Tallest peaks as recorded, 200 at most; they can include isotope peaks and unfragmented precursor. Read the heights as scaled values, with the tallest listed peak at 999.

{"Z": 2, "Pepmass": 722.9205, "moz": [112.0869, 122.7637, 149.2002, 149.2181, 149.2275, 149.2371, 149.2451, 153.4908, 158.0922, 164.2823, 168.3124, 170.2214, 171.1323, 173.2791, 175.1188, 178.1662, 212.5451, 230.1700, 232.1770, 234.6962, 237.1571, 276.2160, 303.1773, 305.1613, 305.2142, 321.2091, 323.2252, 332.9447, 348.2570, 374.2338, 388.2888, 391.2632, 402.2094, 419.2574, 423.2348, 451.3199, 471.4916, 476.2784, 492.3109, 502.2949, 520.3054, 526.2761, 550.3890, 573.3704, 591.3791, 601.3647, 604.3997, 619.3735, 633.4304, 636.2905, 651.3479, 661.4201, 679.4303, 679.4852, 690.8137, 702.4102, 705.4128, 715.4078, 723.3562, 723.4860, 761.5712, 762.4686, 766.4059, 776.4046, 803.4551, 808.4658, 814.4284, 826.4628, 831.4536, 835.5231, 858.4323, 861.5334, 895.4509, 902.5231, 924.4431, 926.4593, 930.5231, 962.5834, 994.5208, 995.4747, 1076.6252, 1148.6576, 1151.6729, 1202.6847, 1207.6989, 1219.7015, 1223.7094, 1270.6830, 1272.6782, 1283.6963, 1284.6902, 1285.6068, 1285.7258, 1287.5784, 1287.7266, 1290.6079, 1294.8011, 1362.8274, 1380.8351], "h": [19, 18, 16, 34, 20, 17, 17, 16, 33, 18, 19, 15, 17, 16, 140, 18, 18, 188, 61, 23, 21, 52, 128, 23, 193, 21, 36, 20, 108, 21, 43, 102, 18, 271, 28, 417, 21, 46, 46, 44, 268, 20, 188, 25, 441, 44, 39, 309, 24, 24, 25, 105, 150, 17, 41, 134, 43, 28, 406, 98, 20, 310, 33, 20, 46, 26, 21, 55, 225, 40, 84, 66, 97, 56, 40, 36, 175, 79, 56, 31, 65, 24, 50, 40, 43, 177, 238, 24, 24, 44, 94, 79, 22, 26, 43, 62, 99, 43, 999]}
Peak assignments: 451.32 [y1+ +K(tmtpro)], 550.39 [y2+ +V], 679.43 [y3+ +E], 826.46 [y4+ +M(ox)], 419.26 [b1+ +(tmtpro)-N], 520.31 [b2+ +T], 619.37 [b3+ +V], 766.41 [b4+ +M(ox)], 895.45 [b5+ +E], 994.52 [b6+ +V], 661.42 [y3-H2O+], 762.47 [y4-CH4SO+], 861.53 [y5-CH4SO+], 962.58 [y6-CH4SO+], 502.29 [b2-H2O+], 601.36 [b3-H2O+], 702.41 [b4-CH4SO+], 831.45 [b5-CH4SO+], 930.52 [b6-CH4SO+], 391.26 [a1+], 492.31 [a2+], 591.38 [a3+], 305.21 [intact tag]
Best match: (tmtpro)-NTVM(ox)EVK(tmtpro), probability 99%
Molecular formula: C50[13C]14H111N11[15N]4O19S; Precursor error: +0.8 ppm; Intensity explained: 45%; Bond coverage: 6 of 6; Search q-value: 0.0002; Protein's organism: Mus musculus; Order taken from the database: none

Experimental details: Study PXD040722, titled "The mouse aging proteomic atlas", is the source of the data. The biological material was derived from Mus musculus. Recorded for this sample: strain: C57BL/6J; genotype: wild type; mixed in run: ages 6, 15, 24 and 30 months. Proteins were subjected to digestion with trypsin. The instrument in this experiment was Orbitrap Fusion Lumos.